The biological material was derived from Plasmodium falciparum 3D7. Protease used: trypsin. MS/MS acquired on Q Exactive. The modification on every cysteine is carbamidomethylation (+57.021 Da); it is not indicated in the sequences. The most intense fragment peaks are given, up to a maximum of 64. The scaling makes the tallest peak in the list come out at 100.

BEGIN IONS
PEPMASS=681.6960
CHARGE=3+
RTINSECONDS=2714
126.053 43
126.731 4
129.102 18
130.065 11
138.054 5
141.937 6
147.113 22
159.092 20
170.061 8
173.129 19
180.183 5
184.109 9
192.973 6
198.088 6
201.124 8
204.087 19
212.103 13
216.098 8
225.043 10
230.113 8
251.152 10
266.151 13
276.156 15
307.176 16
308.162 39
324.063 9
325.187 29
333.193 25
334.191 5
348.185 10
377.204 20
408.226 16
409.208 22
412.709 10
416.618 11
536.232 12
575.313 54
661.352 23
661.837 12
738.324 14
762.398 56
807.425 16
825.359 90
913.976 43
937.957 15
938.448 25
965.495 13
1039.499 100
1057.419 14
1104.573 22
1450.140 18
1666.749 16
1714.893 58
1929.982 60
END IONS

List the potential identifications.
ISQTATSHLTQITGNLTEK (confidence 99%)

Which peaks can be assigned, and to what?
129.102 = y1-H2O+, 147.113 = y1+, 173.129 = a2+, 201.124 = b2+, 276.156 = y2+, 377.204 = y3+, 661.352 = y6+, 762.398 = y7+, 807.425 = y15++, 965.495 = y18++, 1714.893 = y16+, 1929.982 = y18+

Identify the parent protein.
Protein YOP1, putative (PF3D7_0316700, O77388), residues 192 to 210.

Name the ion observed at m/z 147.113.
m/z 147.113 is identified as y1+, representing the last residue (K), charge 1+.